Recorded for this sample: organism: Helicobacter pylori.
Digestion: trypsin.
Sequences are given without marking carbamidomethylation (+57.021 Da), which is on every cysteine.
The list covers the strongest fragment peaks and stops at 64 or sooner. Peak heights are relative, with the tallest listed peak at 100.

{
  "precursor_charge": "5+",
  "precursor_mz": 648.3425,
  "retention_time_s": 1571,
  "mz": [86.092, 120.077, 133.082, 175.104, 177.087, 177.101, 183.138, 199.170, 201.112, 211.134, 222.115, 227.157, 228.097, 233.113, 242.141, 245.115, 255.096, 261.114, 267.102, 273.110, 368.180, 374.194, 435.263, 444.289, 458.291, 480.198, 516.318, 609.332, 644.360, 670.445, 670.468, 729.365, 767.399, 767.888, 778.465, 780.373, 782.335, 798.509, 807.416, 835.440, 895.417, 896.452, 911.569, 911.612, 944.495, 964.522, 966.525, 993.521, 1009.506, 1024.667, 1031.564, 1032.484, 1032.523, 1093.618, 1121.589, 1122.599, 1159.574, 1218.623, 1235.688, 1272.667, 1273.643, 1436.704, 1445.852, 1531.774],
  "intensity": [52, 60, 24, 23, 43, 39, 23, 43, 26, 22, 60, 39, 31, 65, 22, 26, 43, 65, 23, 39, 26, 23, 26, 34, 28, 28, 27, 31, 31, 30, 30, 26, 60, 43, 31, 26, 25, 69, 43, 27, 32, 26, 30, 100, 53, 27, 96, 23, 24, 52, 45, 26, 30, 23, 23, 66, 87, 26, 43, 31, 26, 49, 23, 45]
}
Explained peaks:
m/z 1159.574: y9
m/z 1122.599: b11
m/z 944.495: y7
m/z 1031.564: y8
m/z 807.416: y6
m/z 1235.688: b12
m/z 1272.667: y10
m/z 609.332: b12-H2O^2
m/z 644.360: y5
m/z 516.318: y4
m/z 1218.623: b12-NH3
m/z 1445.852: b14
m/z 993.521: b10
Likeliest peptide: ILLTGN[Deamidated]SHGVELPLIFPYIQSHYQEVLR - low, 40%; else ILLTGNSHGVELPLIFPYIQSHYQEVLR via the M+1 peak - very low, 10%; else ILLTGNSHGVELPLIFPYIQ[Deamidated]SHYQEVLR - very low, 10%
Precursor neutral mass: 3236.676 Da